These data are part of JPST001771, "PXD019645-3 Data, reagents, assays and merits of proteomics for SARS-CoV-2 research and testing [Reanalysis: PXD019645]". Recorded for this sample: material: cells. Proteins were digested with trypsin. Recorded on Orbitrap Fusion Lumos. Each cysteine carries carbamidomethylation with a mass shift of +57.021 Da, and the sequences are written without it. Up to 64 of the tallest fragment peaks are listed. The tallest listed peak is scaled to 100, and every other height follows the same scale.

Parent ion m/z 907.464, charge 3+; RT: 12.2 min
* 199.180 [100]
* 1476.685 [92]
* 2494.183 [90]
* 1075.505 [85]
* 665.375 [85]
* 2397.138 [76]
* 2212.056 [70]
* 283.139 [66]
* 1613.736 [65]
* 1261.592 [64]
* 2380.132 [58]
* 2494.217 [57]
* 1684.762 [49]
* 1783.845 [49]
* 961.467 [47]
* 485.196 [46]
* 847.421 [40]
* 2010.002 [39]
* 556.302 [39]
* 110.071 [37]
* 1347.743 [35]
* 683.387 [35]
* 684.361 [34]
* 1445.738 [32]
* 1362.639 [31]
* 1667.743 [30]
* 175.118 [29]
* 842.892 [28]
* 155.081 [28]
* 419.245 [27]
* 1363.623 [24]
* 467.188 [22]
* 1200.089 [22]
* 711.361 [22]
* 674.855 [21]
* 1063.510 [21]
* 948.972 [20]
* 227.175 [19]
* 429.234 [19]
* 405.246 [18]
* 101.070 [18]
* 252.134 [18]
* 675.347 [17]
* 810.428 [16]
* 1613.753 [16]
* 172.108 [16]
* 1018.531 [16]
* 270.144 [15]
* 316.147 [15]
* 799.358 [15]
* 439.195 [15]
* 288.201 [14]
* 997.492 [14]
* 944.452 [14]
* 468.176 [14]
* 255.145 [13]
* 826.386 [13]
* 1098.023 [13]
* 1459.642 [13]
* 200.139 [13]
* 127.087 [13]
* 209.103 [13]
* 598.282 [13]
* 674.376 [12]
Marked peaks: [(175.118, "y1 +R"), (288.201, "y2 +L"), (419.245, "y3 +M"), (556.302, "y4 +H"), (684.361, "y5 +Q"), (847.421, "y6 +Y"), (961.467, "y7 +N"), (1075.505, "y8 +N"), (1261.592, "y9 +W"), (1362.639, "y10 +T"), (1476.685, "y11 +N"), (1613.736, "y12 +H"), (1684.762, "y13 +A"), (842.892, "y13 2+"), (1783.845, "y14 +V"), (948.972, "y15 2+ +L"), (2010.002, "y16 +L"), (2212.056, "y18 +SD"), (2397.138, "y20 +GQ"), (2494.217, "y21 +P"), (227.175, "b2 +LL"), (711.361, "b7"), (270.144, "y4-NH3 2+"), (944.452, "y7-NH3"), (1459.642, "y11-NH3"), (1667.743, "y13-NH3"), (1098.023, "y18-NH3 2+"), (2380.132, "y20-NH3"), (199.180, "a2"), (127.087, "internal-PG-CO"), (155.081, "internal-PG"), (209.103, "internal-AH"), (283.139, "internal-PGQ"), (316.147, "internal-SDL"), (429.234, "internal-SDLL"), (485.196, "internal-PGQSD"), (598.282, "internal-PGQSDL"), (101.070, "imm. Q"), (110.071, "imm. H")]
Likeliest peptide: LLPGQSDLLVAHNTWNNYQHMLR
Assignment confidence: 0.99
Calculated mass: 2719.3653 Da | Share of listed intensity explained: 71% | Bonds covered: 19 of 22 | Measured neutral mass: 2719.370 Da | Stretches of unproven order: G4-Q5, S6-D7